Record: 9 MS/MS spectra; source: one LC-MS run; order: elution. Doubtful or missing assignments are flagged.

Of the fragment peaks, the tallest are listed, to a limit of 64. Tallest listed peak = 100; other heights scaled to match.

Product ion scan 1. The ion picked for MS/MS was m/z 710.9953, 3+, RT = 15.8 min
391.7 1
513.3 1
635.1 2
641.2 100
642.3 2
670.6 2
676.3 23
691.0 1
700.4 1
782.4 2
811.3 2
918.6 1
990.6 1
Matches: no reliable match

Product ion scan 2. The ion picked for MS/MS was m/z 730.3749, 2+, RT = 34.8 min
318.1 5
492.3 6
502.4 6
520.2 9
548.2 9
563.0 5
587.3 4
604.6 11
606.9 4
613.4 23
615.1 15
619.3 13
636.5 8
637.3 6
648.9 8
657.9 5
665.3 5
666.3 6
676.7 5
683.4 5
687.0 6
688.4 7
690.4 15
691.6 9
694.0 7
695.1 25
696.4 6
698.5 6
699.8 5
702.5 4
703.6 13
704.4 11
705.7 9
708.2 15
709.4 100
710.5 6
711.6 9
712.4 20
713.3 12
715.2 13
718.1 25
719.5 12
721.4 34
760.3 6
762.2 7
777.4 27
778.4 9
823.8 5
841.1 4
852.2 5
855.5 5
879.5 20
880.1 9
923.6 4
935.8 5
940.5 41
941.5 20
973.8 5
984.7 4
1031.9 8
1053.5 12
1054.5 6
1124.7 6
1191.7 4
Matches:
1. YATALYSAASK[Carbamidomethyl]EK, probability 0.55
2. YATALYSAASKE[Carbamidomethyl]K, probability 0.15
Labelled peaks, assuming the first:
318.1 5 b3-H2O
492.3 6 a5
502.4 6 b5-H2O
520.2 9 b5
548.2 9 y4
563.0 5 y10²⁺
587.3 4 ?
604.6 11 ?
606.9 4 ?
613.4 23 y11²⁺
615.1 15 ?
619.3 13 y5
636.5 8 ?
637.3 6 ?
648.9 8 y12²⁺
657.9 5 ?
665.3 5 b6-H2O
666.3 6 ?
676.7 5 ?
683.4 5 b6
687.0 6 ?
688.4 7 ?
690.4 15 y6
691.6 9 ?
694.0 7 ?
695.1 25 ?
696.4 6 ?
698.5 6 ?
699.8 5 ?
702.5 4 ?
703.6 13 ?
704.4 11 ?
705.7 9 ?
708.2 15 ?
709.4 100 ?
710.5 6 ?
711.6 9 ?
712.4 20 ?
713.3 12 ?
715.2 13 ?
718.1 25 ?
719.5 12 ?
721.4 34 prec-H2O²⁺
760.3 6 y7-NH3
762.2 7 ?
777.4 27 y7
778.4 9 y7 iso1
823.8 5 ?
841.1 4 ?
852.2 5 ?
855.5 5 ?
879.5 20 ?
880.1 9 ?
923.6 4 ?
935.8 5 ?
940.5 41 y8
941.5 20 y8 iso1
973.8 5 ?
984.7 4 ?
1031.9 8 ?
1053.5 12 y9
1054.5 6 y9 iso1
1124.7 6 y10
1191.7 4 ?

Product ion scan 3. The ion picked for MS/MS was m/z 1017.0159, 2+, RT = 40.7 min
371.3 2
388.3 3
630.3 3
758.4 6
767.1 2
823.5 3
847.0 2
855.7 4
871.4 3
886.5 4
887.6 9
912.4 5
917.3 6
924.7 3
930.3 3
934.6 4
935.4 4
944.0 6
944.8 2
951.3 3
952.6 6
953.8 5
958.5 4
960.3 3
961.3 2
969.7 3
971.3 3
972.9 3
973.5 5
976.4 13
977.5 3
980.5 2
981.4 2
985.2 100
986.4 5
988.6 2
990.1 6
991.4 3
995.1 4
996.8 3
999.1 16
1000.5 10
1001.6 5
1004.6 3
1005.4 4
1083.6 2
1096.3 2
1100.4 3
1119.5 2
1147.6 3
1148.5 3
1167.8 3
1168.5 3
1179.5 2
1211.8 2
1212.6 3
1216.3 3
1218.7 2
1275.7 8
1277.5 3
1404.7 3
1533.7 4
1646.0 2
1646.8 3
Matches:
1. AQK[Carbamidomethyl]DEEKM[Oxidation]EIQEIQLK, probability 0.50
2. AQKD[Carbamidomethyl]EEKM[Oxidation]EIQEIQLK, probability 0.15
Labelled peaks, assuming the first:
371.3 2 y3-NH3
388.3 3 y3
630.3 3 y5
758.4 6 ?
767.1 2 ?
823.5 3 ?
847.0 2 ?
855.7 4 ?
871.4 3 y7
886.5 4 b7
887.6 9 b14²⁺
912.4 5 ?
917.3 6 ?
924.7 3 ?
930.3 3 ?
934.6 4 ?
935.4 4 ?
944.0 6 ?
944.8 2 ?
951.3 3 ?
952.6 6 ?
953.8 5 ?
958.5 4 ?
960.3 3 ?
961.3 2 ?
969.7 3 ?
971.3 3 ?
972.9 3 ?
973.5 5 ?
976.4 13 ?
977.5 3 ?
980.5 2 ?
981.4 2 ?
985.2 100 ?
986.4 5 ?
988.6 2 ?
990.1 6 ?
991.4 3 ?
995.1 4 ?
996.8 3 ?
999.1 16 ?
1000.5 10 y8
1001.6 5 y8 iso1
1004.6 3 ?
1005.4 4 a8
1083.6 2 ?
1096.3 2 ?
1100.4 3 ?
1119.5 2 ?
1147.6 3 y9
1148.5 3 y9 iso1
1167.8 3 ?
1168.5 3 ?
1179.5 2 ?
1211.8 2 ?
1212.6 3 ?
1216.3 3 ?
1218.7 2 ?
1275.7 8 ?
1277.5 3 ?
1404.7 3 y11
1533.7 4 y12
1646.0 2 ?
1646.8 3 ?

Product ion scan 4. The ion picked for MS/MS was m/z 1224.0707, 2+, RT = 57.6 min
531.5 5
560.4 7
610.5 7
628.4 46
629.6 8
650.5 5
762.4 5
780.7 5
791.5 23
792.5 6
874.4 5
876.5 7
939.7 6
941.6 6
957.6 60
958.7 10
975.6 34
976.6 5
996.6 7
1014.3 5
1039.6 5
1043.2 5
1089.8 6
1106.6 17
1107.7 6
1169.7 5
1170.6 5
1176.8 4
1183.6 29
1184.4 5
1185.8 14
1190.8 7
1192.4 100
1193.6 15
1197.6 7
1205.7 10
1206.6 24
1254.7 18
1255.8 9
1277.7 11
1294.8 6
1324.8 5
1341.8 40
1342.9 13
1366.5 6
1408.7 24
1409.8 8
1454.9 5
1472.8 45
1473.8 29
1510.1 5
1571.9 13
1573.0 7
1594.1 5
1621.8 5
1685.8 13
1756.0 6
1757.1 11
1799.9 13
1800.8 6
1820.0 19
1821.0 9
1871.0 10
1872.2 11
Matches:
1. [Carbamidomethyl]-KDLYANNVMSGGTTM[Oxidation]YPGIADR, probability 0.45
2. K[Carbamidomethyl]DLYANNVMSGGTTM[Oxidation]YPGIADR, probability 0.20
3. KD[Carbamidomethyl]LYANNVMSGGTTM[Oxidation]YPGIADR, probability 0.05
Labelled peaks, assuming the first:
531.5 5 y5
560.4 7 b4-NH3
610.5 7 y6-H2O
628.4 46 y6
629.6 8 y6 iso1
650.5 5 ?
762.4 5 b6
780.7 5 ?
791.5 23 y7
792.5 6 y7 iso1
874.4 5 ?
876.5 7 b7
939.7 6 ?
941.6 6 ?
957.6 60 b8-H2O
958.7 10 b8-H2O iso1
975.6 34 b8
976.6 5 b8 iso1
996.6 7 ?
1014.3 5 ?
1039.6 5 y9
1043.2 5 ?
1089.8 6 ?
1106.6 17 b9
1107.7 6 b9 iso1
1169.7 5 ?
1170.6 5 ?
1176.8 4 ?
1183.6 29 ?
1184.4 5 ?
1185.8 14 ?
1190.8 7 ?
1192.4 100 ?
1193.6 15 ?
1197.6 7 y11
1205.7 10 ?
1206.6 24 ?
1254.7 18 y12
1255.8 9 y12 iso1
1277.7 11 ?
1294.8 6 ?
1324.8 5 ?
1341.8 40 y13
1342.9 13 y13 iso1
1366.5 6 ?
1408.7 24 b13
1409.8 8 b13 iso1
1454.9 5 ?
1472.8 45 y14
1473.8 29 y14 iso1
1510.1 5 ?
1571.9 13 y15
1573.0 7 y15 iso1
1594.1 5 ?
1621.8 5 ?
1685.8 13 y16
1756.0 6 ?
1757.1 11 ?
1799.9 13 y17
1800.8 6 y17 iso1
1820.0 19 b16
1821.0 9 b16 iso1
1871.0 10 y18
1872.2 11 y18 iso1

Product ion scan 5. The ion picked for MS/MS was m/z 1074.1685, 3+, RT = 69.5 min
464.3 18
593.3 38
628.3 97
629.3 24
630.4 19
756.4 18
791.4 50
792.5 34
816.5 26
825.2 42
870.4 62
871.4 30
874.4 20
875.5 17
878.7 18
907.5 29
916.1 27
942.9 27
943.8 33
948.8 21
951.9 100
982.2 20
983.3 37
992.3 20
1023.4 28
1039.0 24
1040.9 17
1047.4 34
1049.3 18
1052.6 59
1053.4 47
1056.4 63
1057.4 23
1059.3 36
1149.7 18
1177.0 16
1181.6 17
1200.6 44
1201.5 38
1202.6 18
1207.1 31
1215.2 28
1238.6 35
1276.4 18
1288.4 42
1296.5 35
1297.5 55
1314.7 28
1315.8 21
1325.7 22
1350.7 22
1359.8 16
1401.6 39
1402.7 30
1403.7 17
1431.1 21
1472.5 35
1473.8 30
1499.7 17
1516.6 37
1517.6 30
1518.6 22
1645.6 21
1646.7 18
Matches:
1. C[Carbamidomethyl]DIDIRK[Carboxymethyl]DLYANNVM[Oxidation]SGGTTMYPGIADR, probability 0.35
Labelled peaks:
464.3 18 ?
593.3 38 ?
628.3 97 y6
629.3 24 y6 iso1
630.4 19 ?
756.4 18 ?
791.4 50 y7
792.5 34 ?
816.5 26 ?
825.2 42 b13²⁺
870.4 62 ?
871.4 30 ?
874.4 20 ?
875.5 17 ?
878.7 18 ?
907.5 29 ?
916.1 27 ?
942.9 27 ?
943.8 33 ?
948.8 21 b15²⁺
951.9 100 ?
982.2 20 ?
983.3 37 ?
992.3 20 b16²⁺
1023.4 28 y9
1039.0 24 ?
1040.9 17 ?
1047.4 34 ?
1049.3 18 b18²⁺
1052.6 59 ?
1053.4 47 ?
1056.4 63 ?
1057.4 23 ?
1059.3 36 ?
1149.7 18 ?
1177.0 16 ?
1181.6 17 y11
1200.6 44 ?
1201.5 38 ?
1202.6 18 ?
1207.1 31 ?
1215.2 28 ?
1238.6 35 y12
1276.4 18 ?
1288.4 42 ?
1296.5 35 ?
1297.5 55 b22²⁺
1314.7 28 ?
1315.8 21 ?
1325.7 22 y13
1350.7 22 b10
1359.8 16 ?
1401.6 39 ?
1402.7 30 ?
1403.7 17 ?
1431.1 21 b25²⁺
1472.5 35 y14
1473.8 30 ?
1499.7 17 ?
1516.6 37 ?
1517.6 30 ?
1518.6 22 ?
1645.6 21 ?
1646.7 18 ?

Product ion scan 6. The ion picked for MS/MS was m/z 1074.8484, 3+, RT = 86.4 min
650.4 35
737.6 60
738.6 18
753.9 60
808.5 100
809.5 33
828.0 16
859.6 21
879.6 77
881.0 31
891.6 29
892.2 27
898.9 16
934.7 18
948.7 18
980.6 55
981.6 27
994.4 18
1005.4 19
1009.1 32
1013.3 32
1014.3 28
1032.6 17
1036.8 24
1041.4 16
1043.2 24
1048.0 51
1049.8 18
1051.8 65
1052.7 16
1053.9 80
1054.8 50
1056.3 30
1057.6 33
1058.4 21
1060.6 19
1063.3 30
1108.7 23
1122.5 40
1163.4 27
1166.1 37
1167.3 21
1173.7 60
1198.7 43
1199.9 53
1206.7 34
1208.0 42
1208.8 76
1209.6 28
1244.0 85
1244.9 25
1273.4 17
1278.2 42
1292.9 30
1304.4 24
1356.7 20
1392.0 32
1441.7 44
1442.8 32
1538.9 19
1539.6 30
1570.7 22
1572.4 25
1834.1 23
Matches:
1. DIK[Carbamidomethyl]EKLC[Carbamidomethyl]YVALDFENEM[Oxidation]ATAASSSSLEK, probability 0.25
2. DIKEK[Carbamidomethyl]LC[Carbamidomethyl]YVALDFENEM[Oxidation]ATAASSSSLEK, probability 0.25
3. DIKE[Carbamidomethyl]KLC[Carbamidomethyl]YVALDFENEM[Oxidation]ATAASSSSLEK, probability 0.10
4. D[Carbamidomethyl]IKEKLC[Carbamidomethyl]YVALDFENEM[Oxidation]ATAASSSSLEK, probability 0.05
Labelled peaks, assuming the first:
650.4 35 y6
737.6 60 y7
738.6 18 y7 iso1
753.9 60 ?
808.5 100 y8
809.5 33 y8 iso1
828.0 16 ?
859.6 21 y16²⁺
879.6 77 y9
881.0 31 ?
891.6 29 b14²⁺
892.2 27 ?
898.9 16 ?
934.7 18 ?
948.7 18 b15²⁺
980.6 55 y10
981.6 27 y10 iso1
994.4 18 ?
1005.4 19 ?
1009.1 32 y19²⁺
1013.3 32 b16²⁺
1014.3 28 ?
1032.6 17 ?
1036.8 24 y27³⁺
1041.4 16 ?
1043.2 24 ?
1048.0 51 ?
1049.8 18 y20-H2O²⁺
1051.8 65 y11
1052.7 16 y11 iso1
1053.9 80 ?
1054.8 50 ?
1056.3 30 ?
1057.6 33 ?
1058.4 21 ?
1060.6 19 ?
1063.3 30 ?
1108.7 23 ?
1122.5 40 b18²⁺
1163.4 27 ?
1166.1 37 ?
1167.3 21 ?
1173.7 60 ?
1198.7 43 y12
1199.9 53 ?
1206.7 34 b9
1208.0 42 b20²⁺
1208.8 76 ?
1209.6 28 ?
1244.0 85 b21²⁺
1244.9 25 ?
1273.4 17 ?
1278.2 42 b22-H2O²⁺
1292.9 30 ?
1304.4 24 ?
1356.7 20 ?
1392.0 32 ?
1441.7 44 y14
1442.8 32 y14 iso1
1538.9 19 b27²⁺
1539.6 30 ?
1570.7 22 y15
1572.4 25 ?
1834.1 23 ?

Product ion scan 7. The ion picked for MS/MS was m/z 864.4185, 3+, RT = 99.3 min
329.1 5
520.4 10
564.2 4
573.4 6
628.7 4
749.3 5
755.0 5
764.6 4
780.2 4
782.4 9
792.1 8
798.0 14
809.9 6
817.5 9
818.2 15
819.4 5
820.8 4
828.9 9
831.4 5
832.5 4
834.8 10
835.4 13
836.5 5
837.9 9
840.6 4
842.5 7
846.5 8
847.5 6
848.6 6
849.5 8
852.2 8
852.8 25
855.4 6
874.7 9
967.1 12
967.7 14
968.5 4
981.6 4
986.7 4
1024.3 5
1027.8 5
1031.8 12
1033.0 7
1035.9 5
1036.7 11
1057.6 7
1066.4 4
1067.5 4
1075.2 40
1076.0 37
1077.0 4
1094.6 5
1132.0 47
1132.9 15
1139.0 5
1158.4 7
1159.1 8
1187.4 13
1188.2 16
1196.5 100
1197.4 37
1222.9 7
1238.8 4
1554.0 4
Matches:
1. AQELSEWIHQ[Deamidated]LESEKFDLMEK, probability 0.75
Labelled peaks:
329.1 5 b3
520.4 10 y4 or y8²⁺
564.2 4 ?
573.4 6 ?
628.7 4 ?
749.3 5 ?
755.0 5 ?
764.6 4 ?
780.2 4 ?
782.4 9 y6
792.1 8 ?
798.0 14 ?
809.9 6 ?
817.5 9 ?
818.2 15 y13²⁺
819.4 5 ?
820.8 4 ?
828.9 9 ?
831.4 5 ?
832.5 4 ?
834.8 10 ?
835.4 13 ?
836.5 5 ?
837.9 9 ?
840.6 4 ?
842.5 7 ?
846.5 8 ?
847.5 6 ?
848.6 6 ?
849.5 8 ?
852.2 8 ?
852.8 25 ?
855.4 6 ?
874.7 9 y14²⁺
967.1 12 ?
967.7 14 y15²⁺
968.5 4 ?
981.6 4 ?
986.7 4 ?
1024.3 5 ?
1027.8 5 ?
1031.8 12 y16²⁺
1033.0 7 ?
1035.9 5 ?
1036.7 11 b17²⁺
1057.6 7 ?
1066.4 4 ?
1067.5 4 ?
1075.2 40 y17²⁺
1076.0 37 ?
1077.0 4 ?
1094.6 5 b9
1132.0 47 y18²⁺
1132.9 15 ?
1139.0 5 ?
1158.4 7 ?
1159.1 8 ?
1187.4 13 ?
1188.2 16 ?
1196.5 100 y19²⁺
1197.4 37 ?
1222.9 7 ?
1238.8 4 ?
1554.0 4 ?

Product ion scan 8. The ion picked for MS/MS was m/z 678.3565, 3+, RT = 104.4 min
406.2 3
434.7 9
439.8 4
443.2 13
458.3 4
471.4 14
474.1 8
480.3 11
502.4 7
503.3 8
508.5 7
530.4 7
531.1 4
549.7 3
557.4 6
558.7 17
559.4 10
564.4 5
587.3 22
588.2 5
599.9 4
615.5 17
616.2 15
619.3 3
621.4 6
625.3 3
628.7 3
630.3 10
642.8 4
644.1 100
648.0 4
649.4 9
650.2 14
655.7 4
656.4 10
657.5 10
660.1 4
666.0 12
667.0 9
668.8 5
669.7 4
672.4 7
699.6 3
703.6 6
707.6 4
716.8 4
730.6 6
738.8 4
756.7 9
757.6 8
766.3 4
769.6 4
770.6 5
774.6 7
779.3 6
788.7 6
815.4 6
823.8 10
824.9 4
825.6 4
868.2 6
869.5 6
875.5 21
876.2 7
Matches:
1. SGELAVQALDQFATVVE[Carbamidomethyl]AK, probability 0.30
2. SGELAVQALDQFATVVEAK[Carbamidomethyl], probability 0.10
Labelled peaks, assuming the first:
406.2 3 ?
434.7 9 ?
439.8 4 ?
443.2 13 ?
458.3 4 b5
471.4 14 ?
474.1 8 ?
480.3 11 ?
502.4 7 ?
503.3 8 y4
508.5 7 ?
530.4 7 ?
531.1 4 ?
549.7 3 ?
557.4 6 b6
558.7 17 ?
559.4 10 ?
564.4 5 ?
587.3 22 ?
588.2 5 ?
599.9 4 ?
615.5 17 ?
616.2 15 ?
619.3 3 ?
621.4 6 ?
625.3 3 ?
628.7 3 ?
630.3 10 b12²⁺ or y11-H2O²⁺
642.8 4 ?
644.1 100 ?
648.0 4 ?
649.4 9 ?
650.2 14 ?
655.7 4 ?
656.4 10 ?
657.5 10 ?
660.1 4 ?
666.0 12 b13²⁺ or y12-H2O²⁺
667.0 9 ?
668.8 5 ?
669.7 4 ?
672.4 7 ?
699.6 3 ?
703.6 6 ?
707.6 4 ?
716.8 4 ?
730.6 6 ?
738.8 4 ?
756.7 9 ?
757.6 8 ?
766.3 4 ?
769.6 4 ?
770.6 5 ?
774.6 7 y7
779.3 6 ?
788.7 6 ?
815.4 6 ?
823.8 10 y15²⁺
824.9 4 ?
825.6 4 ?
868.2 6 ?
869.5 6 b9
875.5 21 ?
876.2 7 ?

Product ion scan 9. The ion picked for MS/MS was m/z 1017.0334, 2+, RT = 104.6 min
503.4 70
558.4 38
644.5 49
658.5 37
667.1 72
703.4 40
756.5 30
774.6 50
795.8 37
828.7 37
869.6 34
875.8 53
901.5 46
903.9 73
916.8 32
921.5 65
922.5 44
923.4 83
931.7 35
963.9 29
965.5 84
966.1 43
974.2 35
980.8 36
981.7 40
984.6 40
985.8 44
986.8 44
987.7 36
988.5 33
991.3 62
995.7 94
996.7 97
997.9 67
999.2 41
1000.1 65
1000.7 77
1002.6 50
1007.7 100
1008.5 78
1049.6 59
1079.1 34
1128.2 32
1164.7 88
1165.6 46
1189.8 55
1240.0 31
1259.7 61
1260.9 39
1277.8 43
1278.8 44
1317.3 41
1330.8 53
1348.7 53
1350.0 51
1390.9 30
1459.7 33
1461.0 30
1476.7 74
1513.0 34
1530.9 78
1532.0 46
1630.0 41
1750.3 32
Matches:
1. SGELAVQALDQFATVVE[Carbamidomethyl]AK, probability 0.55
2. SGELAVQALDQFATVVEAK[Carbamidomethyl], probability 0.20
Labelled peaks, assuming the first:
503.4 70 y4
558.4 38 ?
644.5 49 ?
658.5 37 ?
667.1 72 ?
703.4 40 y6
756.5 30 b8
774.6 50 ?
795.8 37 ?
828.7 37 ?
869.6 34 b9
875.8 53 ?
901.5 46 ?
903.9 73 ?
916.8 32 ?
921.5 65 y8
922.5 44 y8 iso1
923.4 83 ?
931.7 35 ?
963.9 29 ?
965.5 84 ?
966.1 43 ?
974.2 35 ?
980.8 36 ?
981.7 40 ?
984.6 40 b10
985.8 44 ?
986.8 44 ?
987.7 36 ?
988.5 33 ?
991.3 62 ?
995.7 94 ?
996.7 97 ?
997.9 67 ?
999.2 41 ?
1000.1 65 ?
1000.7 77 ?
1002.6 50 ?
1007.7 100 ?
1008.5 78 ?
1049.6 59 y9
1079.1 34 ?
1128.2 32 ?
1164.7 88 y10
1165.6 46 y10 iso1
1189.8 55 ?
1240.0 31 ?
1259.7 61 b12
1260.9 39 ?
1277.8 43 y11
1278.8 44 ?
1317.3 41 ?
1330.8 53 ?
1348.7 53 y12
1350.0 51 ?
1390.9 30 ?
1459.7 33 ?
1461.0 30 ?
1476.7 74 y13
1513.0 34 ?
1530.9 78 b15
1532.0 46 b15 iso1
1630.0 41 ?
1750.3 32 ?

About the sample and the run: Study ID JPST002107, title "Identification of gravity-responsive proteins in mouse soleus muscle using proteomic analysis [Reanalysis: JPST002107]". In terms of species, the sample is from Mus musculus. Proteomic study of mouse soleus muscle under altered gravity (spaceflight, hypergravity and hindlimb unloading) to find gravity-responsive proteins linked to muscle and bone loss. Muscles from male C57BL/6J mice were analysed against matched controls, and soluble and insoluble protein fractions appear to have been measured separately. Soleus muscle proteins, apparently split into soluble and insoluble fractions, tryptic digestion, LC-MS/MS data-dependent acquisition on LTQ Orbitrap Elite; Mascot search against UniProt, 1% FDR; label-free quantification in Progenesis. The digest was prepared with trypsin. Precursors were fragmented using CID; instrument: LTQ Orbitrap Elite. Fragment masses are of low resolution, good to about 0.5 m/z.